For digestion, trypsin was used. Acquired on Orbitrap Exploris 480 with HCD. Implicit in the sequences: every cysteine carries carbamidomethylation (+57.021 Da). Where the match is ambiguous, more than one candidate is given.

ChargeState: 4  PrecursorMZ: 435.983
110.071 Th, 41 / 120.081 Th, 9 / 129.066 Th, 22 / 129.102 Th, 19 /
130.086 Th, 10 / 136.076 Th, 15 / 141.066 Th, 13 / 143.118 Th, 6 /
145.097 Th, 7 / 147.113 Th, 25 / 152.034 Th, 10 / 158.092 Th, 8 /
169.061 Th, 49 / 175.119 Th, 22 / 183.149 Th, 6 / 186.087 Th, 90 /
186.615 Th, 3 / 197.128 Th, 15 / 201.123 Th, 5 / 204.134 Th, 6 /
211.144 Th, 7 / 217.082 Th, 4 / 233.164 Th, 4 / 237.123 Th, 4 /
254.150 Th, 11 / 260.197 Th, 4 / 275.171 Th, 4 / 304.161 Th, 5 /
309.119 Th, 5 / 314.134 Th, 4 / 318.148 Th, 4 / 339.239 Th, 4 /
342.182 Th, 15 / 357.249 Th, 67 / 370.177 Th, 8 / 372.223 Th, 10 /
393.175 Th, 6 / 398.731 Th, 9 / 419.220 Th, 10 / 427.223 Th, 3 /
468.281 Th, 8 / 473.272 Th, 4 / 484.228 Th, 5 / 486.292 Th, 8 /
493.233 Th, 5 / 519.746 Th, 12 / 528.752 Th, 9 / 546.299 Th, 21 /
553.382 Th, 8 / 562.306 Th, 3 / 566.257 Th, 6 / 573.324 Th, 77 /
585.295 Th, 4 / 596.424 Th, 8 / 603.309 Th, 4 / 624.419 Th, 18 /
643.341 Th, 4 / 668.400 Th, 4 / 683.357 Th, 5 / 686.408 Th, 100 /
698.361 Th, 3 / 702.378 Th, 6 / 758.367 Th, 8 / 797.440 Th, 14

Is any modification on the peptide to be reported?
No, nothing to report.

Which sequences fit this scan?
HTANSHHLSALVTPAGK (0.99)

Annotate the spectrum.
147.113 = y1, 204.134 = y2, 275.171 = y3, 372.223 = y4, 186.615 = y4^2, 473.272 = y5, 393.175 = b7^2, 493.233 = b9^2, 528.752 = b10^2, 585.295 = b11^2, 129.102 = y1-H2O, 130.086 = y1-NH3, 668.400 = y7-NH3, 484.228 = b9-H2O^2, 519.746 = b10-H2O^2, 110.071 = immonium H
Probably co-isolated: RVLIAAHGNSLR [z=3] - 175.119 = y1, 546.299 = y5, 553.382 = b5, 624.419 = b6, 683.357 = y6